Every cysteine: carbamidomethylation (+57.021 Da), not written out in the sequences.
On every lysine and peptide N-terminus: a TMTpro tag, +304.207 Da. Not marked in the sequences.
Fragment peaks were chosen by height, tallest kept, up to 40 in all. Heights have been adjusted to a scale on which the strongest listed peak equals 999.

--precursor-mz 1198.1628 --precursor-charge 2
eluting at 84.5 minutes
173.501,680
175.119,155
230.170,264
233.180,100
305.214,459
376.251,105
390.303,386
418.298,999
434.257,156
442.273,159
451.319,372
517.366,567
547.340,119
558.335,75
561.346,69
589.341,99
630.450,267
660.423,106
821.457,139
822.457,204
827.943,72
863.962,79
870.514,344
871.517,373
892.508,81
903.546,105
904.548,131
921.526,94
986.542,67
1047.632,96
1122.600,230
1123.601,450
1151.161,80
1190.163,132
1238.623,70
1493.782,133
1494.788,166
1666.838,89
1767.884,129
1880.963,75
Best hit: IVITGDAALDHDQALAQAIR
Estimated confidence: 0.90
Not ruled out: none close
Modifications: only the fixed ones; Precursor error: -3.4 ppm; Bond coverage: 8 of 19; Protein match: Erythrocyte membrane protein band 4.1-like 2 (Epb41l2, A0A0G2K162); Location: 1001-1020
Explained peaks:
173.501,680 n/a
175.119,155 y1+
230.170,264 n/a
233.180,100 n/a
305.214,459 intact tag
376.251,105 n/a
390.303,386 a1+
418.298,999 b1+
434.257,156 n/a
442.273,159 n/a
451.319,372 n/a
517.366,567 b2+
547.340,119 n/a
558.335,75 y5+
561.346,69 n/a
589.341,99 n/a
630.450,267 b3+
660.423,106 n/a
821.457,139 n/a
822.457,204 n/a
827.943,72 n/a
863.962,79 n/a
870.514,344 y8+
871.517,373 y8+ 13C
892.508,81 n/a
903.546,105 b6+
904.548,131 n/a
921.526,94 n/a
986.542,67 n/a
1047.632,96 n/a
1122.600,230 y10+
1123.601,450 n/a
1151.161,80 n/a
1190.163,132 n/a
1238.623,70 n/a
1493.782,133 n/a
1494.788,166 n/a
1666.838,89 n/a
1767.884,129 n/a
1880.963,75 n/a

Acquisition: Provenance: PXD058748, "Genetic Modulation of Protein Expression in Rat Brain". Taxon: Rattus norvegicus. Conditions of this sample: material: whole brain. Protease used: trypsin. Spectra were recorded on Orbitrap Fusion using HCD fragmentation.